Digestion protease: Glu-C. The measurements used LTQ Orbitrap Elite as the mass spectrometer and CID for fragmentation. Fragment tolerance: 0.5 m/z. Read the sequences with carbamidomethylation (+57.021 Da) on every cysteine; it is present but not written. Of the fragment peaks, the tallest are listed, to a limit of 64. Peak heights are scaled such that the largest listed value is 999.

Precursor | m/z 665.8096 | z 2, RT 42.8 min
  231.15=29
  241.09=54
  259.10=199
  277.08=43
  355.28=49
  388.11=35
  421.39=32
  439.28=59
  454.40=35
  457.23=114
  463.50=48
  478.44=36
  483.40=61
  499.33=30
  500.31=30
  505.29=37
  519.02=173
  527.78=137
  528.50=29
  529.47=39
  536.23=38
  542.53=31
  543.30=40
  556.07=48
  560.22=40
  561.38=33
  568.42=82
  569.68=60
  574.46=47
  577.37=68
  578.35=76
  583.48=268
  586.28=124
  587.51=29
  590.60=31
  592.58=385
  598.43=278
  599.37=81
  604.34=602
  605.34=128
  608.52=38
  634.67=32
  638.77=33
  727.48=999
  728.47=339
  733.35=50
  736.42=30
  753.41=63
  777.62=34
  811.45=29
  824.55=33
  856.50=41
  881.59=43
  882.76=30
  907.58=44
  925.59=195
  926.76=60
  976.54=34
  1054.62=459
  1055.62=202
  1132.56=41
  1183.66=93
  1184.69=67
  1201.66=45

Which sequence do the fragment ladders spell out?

The 2+ precursor at m/z 665.8096 corresponds to a neutral mass of 1329.605 Da.

y ions read from the C-terminal end; the starting point is water plus a proton (19.018):
y2 277.08: +258.06 = tentatively E + E
y? 604.34: +327.26 = residues left unassigned
y? 733.35: +129.01 = E
y? 976.54: +243.19 = a gap, perhaps D + K/Q, or E + N, or G + W, or R + S
y? 1132.56: +156.02 = R
MH+ minus the last y ion: 198.05 = a gap, perhaps P + T, or V + V

b series, read from the N-terminus, starting from a proton (1.007):
b? 355.28: +354.27 = residues left unassigned
b? 483.40: +128.12 = a gap, perhaps K/Q, or A + G
b? 598.43: +115.03 = D
b? 727.48: +129.05 = E
b? 824.55: +97.07 = P
b? 925.59: +101.04 = T
b? 1054.62: +129.03 = E
b? 1183.66: +129.04 = E
The whole peptide (MH+ - H2O) lies 128.94 above the last b ion, matching E

Sequence with mass gaps: [gap 198.05]R[gap 128.12]DEPTEEE.

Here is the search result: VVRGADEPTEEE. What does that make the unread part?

198.05 Da is VV, whose residues add up to 198.137.
128.12 Da is GA, whose residues add up to 128.059.
Its calculated mass is 1329.605 Da, and the precursor gives 1329.605.

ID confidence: 0.99
Ion assignments: 277.08 -> y2 +EE, 604.34 -> y5 +PTE, 733.35 -> y6 +E, 976.54 -> y9 +GAD, 1132.56 -> y10 +R, 355.28 -> b3 +VVR, 483.40 -> b5 +GA, 598.43 -> b6 +D, 727.48 -> b7 +E, 824.55 -> b8 +P, 925.59 -> b9 +T, 1054.62 -> b10 +E, 527.78 -> b10++, 1183.66 -> b11 +E, 592.58 -> b11++, 259.10 -> y2-H2O, 586.28 -> y5-H2O, 907.58 -> b9-H2O, 519.02 -> b10-H2O++, 583.48 -> b11-H2O++, 599.37 -> b6 13C, 605.34 -> y5 13C, 728.47 -> b7 13C, 926.76 -> b9 13C, 1055.62 -> b10 13C, 1184.69 -> b11 13C